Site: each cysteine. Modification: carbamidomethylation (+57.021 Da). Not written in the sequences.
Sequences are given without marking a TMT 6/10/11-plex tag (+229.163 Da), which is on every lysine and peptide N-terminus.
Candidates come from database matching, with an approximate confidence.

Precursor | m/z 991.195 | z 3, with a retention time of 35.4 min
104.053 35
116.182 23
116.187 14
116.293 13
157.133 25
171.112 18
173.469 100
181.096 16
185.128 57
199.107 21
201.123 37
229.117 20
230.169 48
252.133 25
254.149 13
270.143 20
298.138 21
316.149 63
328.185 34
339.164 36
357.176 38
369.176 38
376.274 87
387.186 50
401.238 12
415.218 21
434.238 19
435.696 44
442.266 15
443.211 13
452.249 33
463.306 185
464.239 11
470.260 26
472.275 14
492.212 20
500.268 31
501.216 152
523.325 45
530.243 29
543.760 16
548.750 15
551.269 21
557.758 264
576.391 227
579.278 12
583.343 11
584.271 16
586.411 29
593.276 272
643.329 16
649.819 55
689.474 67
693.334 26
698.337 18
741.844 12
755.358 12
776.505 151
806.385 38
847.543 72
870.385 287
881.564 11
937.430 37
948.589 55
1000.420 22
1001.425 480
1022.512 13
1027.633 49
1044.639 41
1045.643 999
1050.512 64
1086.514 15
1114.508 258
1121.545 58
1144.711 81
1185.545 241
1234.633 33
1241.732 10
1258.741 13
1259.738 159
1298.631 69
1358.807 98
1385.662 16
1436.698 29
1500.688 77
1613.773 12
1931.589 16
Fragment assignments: 376.274 [y1]; 463.306 [y2]; 576.391 [y3]; 689.474 [y4]; 776.505 [y5]; 847.543 [y6]; 948.589 [y7]; 1045.643 [y8]; 523.325 [y8^2]; 1144.711 [y9]; 1259.738 [y10]; 1358.807 [y11]; 464.239 [b2]; 551.269 [b3]; 698.337 [b4]; 755.358 [b5]; 870.385 [b6]; 1001.425 [b7]; 1114.508 [b8]; 1185.545 [b9]; 1298.631 [b10]; 1385.662 [b11]; 1500.688 [b12]; 1613.773 [b13]; 1027.633 [y8-H2O]; 1241.732 [y10-H2O]; 806.385 [b6-CH4SO]; 937.430 [b7-CH4SO]; 1050.512 [b8-CH4SO]; 1121.545 [b9-CH4SO]; 1234.633 [b10-CH4SO]; 1436.698 [b12-CH4SO]; 1086.514 [a8]; 157.133 [IA-CO internal]; 171.112 [PT-CO internal]; 181.096 [PT-H2O internal]; 185.128 [IA internal]; 199.107 [PT internal]; 201.123 [LS internal]; 229.117 [DI internal]; 252.133 [PTA-H2O internal]; 270.143 [PTA internal]; 298.138 [LSD-H2O internal]; 316.149 [LSD internal]; 328.185 [DIV internal]; 357.176 [PTAS internal]; 387.186 [ALSD internal]; 401.238 [SIIS internal]; 415.218 [SDIV internal]; 443.211 [DIVD internal]; 470.260 [PTASI internal]; 583.343 [PTASII internal]; 104.053 [M immonium]; 230.169 [tag ion]
Likeliest peptide: M[Oxidation]SSFGDMIALSDIVDVPTASIISK, 99%
Formula: C125[13C]8H221N27[15N]2O42S2 | Calculated mass: 2970.5699 Da | Cleavages seen: 22 of 23 | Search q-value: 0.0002 | Protein match: Putative bifunctional purine biosynthesis protein (CTHT_0057880, G0SCN7) | Position in protein: 311-334 | Species: Chaetomium thermophilum | Observed mass: 2970.563 Da

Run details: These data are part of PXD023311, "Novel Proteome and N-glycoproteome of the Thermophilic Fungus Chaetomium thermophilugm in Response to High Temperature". The origin of the sample is Thermochaetoides thermophila. Sample details: strain: CGMCC 3.17990; material: mycelium; medium: CCM medium; time: 3 days growth; temperature: 30, 50 and 55 °C mixed in one TMT set; fraction: 10. Proteolytic enzyme: trypsin. Fragmentation was carried out by HCD, with Q Exactive Plus as the instrument.